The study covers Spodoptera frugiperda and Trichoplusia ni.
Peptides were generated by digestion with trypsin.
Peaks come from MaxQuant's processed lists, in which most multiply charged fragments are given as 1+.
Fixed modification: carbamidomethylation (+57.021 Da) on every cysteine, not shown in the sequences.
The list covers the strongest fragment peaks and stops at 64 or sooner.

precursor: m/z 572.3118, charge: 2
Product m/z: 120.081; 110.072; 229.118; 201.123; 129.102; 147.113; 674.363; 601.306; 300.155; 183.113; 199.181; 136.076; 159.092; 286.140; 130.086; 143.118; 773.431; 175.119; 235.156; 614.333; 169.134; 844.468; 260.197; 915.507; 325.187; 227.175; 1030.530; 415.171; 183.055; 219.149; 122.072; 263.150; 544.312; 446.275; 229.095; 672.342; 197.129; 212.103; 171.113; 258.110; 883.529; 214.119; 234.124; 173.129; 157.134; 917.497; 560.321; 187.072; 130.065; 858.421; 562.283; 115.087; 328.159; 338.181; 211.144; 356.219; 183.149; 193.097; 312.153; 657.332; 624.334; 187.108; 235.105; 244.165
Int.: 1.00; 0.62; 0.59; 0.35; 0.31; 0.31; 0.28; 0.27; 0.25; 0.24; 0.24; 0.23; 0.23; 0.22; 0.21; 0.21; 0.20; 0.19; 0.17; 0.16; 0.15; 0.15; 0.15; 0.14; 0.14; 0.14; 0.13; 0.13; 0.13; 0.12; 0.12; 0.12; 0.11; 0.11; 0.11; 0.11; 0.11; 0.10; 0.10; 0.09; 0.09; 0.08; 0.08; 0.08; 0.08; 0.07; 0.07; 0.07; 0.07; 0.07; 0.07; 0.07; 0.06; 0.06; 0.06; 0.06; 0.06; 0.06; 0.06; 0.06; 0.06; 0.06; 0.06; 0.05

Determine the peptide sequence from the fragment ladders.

Given a precursor m/z of 572.3118 and a charge of 2+, the neutral mass equals 1142.609 Da.

Start at 19.018 (water plus a proton) and follow the y series from the C-terminus:
y1 147.113: +128.095 = K
y2 260.197: +113.084 = L/I
y3 446.275: +186.078 = W
y4 560.321: +114.046 = N
y5 674.363: +114.042 = N
y6 773.431: +99.068 = V
y7 844.468: +71.037 = A
y8 915.507: +71.039 = A
y9 1030.530: +115.023 = D
Difference between MH+ and the last y ion: 113.09 = L/I

b ions, from the N-terminus, starting at a proton (1.007):
b2 229.118: +228.111 = perhaps D + L/I, or E + V, or M + P (order unknown)
b3 300.155: +71.037 = A

The peptide matched here is LDAAVNNWLK; its mass is calculated as 1142.608 Da. Caveat: nothing in these steps tells L from I.

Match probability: 99%
Peak annotations: y1-H2O at 129.102; y1-NH3 at 130.086; y1 at 147.113; immonium W at 159.092; a2 at 201.123; b2 at 229.118; DAA internal at 258.110; y2 at 260.197; b3 at 300.155; NNW internal at 415.171; y3 at 446.275; y4 at 560.321; y5-NH3 at 657.332; y5 at 674.363; y6 at 773.431; y7 at 844.468; y8 at 915.507; y9 at 1030.530